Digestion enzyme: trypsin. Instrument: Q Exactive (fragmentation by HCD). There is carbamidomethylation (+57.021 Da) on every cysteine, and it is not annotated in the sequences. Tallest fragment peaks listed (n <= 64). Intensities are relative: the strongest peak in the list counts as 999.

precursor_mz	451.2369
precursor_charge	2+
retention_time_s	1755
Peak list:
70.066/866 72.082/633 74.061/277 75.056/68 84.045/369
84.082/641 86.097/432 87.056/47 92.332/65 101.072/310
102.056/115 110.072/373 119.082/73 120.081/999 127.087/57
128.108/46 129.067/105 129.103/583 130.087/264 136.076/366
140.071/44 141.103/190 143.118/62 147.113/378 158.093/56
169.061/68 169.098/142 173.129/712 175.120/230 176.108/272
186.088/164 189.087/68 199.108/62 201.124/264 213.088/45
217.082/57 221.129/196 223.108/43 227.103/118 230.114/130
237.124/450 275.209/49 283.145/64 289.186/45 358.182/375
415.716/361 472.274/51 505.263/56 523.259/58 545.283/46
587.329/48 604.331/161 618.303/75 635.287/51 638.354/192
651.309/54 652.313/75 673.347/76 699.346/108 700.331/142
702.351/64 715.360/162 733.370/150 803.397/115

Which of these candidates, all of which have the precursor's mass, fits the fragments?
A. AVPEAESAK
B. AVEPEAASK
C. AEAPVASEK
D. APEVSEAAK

Final answer: D, APEVSEAAK. Matched b and y ion counts: 3 for A, 3 for B, 2 for C and 7 for D.

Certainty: very high, 99%
Fragment annotation: immonium P (70.07) | immonium V (72.08) | immonium E-H2O (84.05) | immonium K-NH3 (84.08) | immonium E (102.06) | y(1)-H2O (129.10) | y(1)-NH3 (130.09) | a(2) (141.10) | y(1) (147.11) | b(2) (169.10) | y(2)-NH3 (201.12) | y(3) (289.19) | y(7)-H2O 2+ (358.18) | y(8) 2+ (415.72) | y(5) (505.26) | y(6) (604.33) | y(7)-H2O (715.36) | y(7) (733.37)